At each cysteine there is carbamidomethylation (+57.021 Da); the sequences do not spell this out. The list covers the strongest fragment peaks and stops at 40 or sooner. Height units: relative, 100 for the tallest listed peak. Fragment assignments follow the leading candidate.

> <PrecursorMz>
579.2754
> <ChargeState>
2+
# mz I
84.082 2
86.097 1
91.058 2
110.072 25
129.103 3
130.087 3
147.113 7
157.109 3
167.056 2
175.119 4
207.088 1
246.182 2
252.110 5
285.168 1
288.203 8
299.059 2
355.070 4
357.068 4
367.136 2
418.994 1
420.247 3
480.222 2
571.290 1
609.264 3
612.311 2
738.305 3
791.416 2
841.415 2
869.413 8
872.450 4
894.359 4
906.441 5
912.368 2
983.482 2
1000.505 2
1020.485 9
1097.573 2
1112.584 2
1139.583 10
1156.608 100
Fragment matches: 147.113 -> y1; 246.182 -> y2; 420.247 -> y4; 791.416 -> y7; 906.441 -> y8; 1020.485 -> y9; 252.110 -> b2; 367.136 -> b3; 480.222 -> b4; 609.264 -> b5; 738.305 -> b6; 912.368 -> b8; 129.103 -> y1-H2O; 130.087 -> y1-NH3; 894.359 -> b8-H2O; 84.082 -> immonium K-NH3; 86.097 -> immonium L/I; 110.072 -> immonium H
Top hit: HNDIEESSVK
Assignment confidence: 99%
Lower-ranked matches: -
Elemental formula: C47H76N14O20; Calculated monoisotopic mass: 1156.5360 Da; Bonds covered: 8 of 9; Protein's organism: Enterobacter cloacae; Precursor neutral mass: 1156.536 Da; Order taken from the database: none

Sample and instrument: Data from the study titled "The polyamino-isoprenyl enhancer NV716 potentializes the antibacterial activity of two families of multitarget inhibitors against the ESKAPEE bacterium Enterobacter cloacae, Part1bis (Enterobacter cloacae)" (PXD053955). Species of origin: Enterobacter cloacae. Sample conditions: strain: ATCC 23355; material: cell lysate; extract: streptavidin enrichment of click-labelled proteins. The proteins underwent trypsin digestion. The data come from Q Exactive Plus. Multiply charged fragments may be listed at their singly charged m/z, since the data were charge-deconvoluted.